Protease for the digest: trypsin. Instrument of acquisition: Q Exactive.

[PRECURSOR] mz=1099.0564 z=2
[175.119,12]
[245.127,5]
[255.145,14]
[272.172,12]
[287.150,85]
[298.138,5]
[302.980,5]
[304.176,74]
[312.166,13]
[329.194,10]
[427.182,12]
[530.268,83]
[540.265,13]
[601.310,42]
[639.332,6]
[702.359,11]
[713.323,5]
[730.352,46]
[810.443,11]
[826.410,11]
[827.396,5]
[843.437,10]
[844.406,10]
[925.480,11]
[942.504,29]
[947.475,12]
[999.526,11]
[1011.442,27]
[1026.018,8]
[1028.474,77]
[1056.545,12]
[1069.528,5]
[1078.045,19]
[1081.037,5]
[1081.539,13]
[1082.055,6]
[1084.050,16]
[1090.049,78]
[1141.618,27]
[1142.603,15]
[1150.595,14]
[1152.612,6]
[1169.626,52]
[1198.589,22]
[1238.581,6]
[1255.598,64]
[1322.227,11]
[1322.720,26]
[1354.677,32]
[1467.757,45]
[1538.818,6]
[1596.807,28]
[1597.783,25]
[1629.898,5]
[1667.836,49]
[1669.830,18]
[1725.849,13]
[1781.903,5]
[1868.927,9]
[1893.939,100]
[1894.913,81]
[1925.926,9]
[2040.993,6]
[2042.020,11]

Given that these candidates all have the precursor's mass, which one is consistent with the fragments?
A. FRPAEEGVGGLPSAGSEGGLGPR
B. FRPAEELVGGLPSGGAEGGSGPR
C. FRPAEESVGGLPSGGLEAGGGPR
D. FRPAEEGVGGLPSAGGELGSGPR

Candidate B. b and y ion matches: 13 for A, 26 for B, 13 for C and 14 for D.

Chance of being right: 99%
Fragment annotation: 175.119: y1, 255.145: y2-NH3, 272.172: y2, 287.150: b2-NH3, 298.138: int(PAE), 304.176: b2, 312.166: y3-NH3, 329.194: y3, 427.182: int(PAEE), 530.268: y6, 540.265: int(PAEEL), 601.310: b5, 639.332: int(PAEELV), 702.359: a6, 713.323: b6-NH3, 730.352: b6, 826.410: b7-NH3, 843.437: b7, 925.480: b8-NH3, 942.504: b8, 947.475: y21^2+, 999.526: b9, 1011.442: y12-NH3, 1028.474: y12, 1056.545: b10, 1090.049: parent-H2O^2+, 1152.612: b11-NH3, 1169.626: b11, 1198.589: y14, 1238.581: y15-NH3, 1255.598: y15, 1354.677: y16, 1467.757: b15, 1538.818: b16, 1596.807: y18, 1667.836: b17, 1725.849: y19, 1781.903: b19, 1868.927: b20, 1893.939: y21, 1925.926: b21